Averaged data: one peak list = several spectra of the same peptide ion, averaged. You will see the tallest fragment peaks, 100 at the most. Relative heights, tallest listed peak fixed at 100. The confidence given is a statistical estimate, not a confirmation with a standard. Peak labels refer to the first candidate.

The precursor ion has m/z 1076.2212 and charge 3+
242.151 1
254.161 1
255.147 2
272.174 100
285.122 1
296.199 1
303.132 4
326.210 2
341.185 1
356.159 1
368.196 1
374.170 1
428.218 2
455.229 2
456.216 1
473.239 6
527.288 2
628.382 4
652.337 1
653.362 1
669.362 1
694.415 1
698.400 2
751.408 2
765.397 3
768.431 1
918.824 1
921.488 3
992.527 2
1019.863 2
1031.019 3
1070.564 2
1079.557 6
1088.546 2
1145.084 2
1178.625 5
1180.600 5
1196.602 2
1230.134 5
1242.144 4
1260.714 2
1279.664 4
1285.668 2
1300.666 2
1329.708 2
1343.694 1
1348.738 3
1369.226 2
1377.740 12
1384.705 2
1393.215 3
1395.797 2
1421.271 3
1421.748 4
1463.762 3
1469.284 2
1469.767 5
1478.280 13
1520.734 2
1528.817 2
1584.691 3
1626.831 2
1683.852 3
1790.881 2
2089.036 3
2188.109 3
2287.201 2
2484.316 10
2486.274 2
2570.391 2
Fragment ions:
272.174: y2
628.382: y5
1260.714: y11
1031.019: y17 2+
1088.546: y18 2+
1145.084: y19 2+
1180.600: y20 2+
1230.134: y21 2+
1279.664: y22 2+
1377.740: y24 2+
1421.271: y25 2+
1528.817: y27 2+
473.239: b5
669.362: b7
768.431: b8
1329.708: b13
2484.316: b23
1478.280: b27 2+
255.147: y2-NH3
1079.557: y18-H2O 2+
1369.226: y24-NH3 2+
254.161: b3-H2O
368.196: b4-H2O
455.229: b5-H2O
456.216: b5-NH3
652.337: b7-NH3
751.408: b8-NH3
921.488: b10-NH3
1469.284: b27-H2O 2+
1469.767: b27-NH3 2+
1070.564: precursor-NH3 3+
285.122: internal TNS-H2O
296.199: internal PVV
303.132: internal TNS
Leading candidate: AVTNSPVVVALDYHNRDDALSFVDKIDPR
Probability: 0.99
Mods: none; Calculated mass: 3225.6418 Da; Share of listed intensity explained: 73%; Cleavages seen: 14 of 28; Residues the ladder does not order: A1-V2, T3-N4, P6-V7, H14-D18, A19-V23, K25-D27, P28-R29

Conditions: The biological source of the sample is Escherichia coli. Fragmentation by HCD.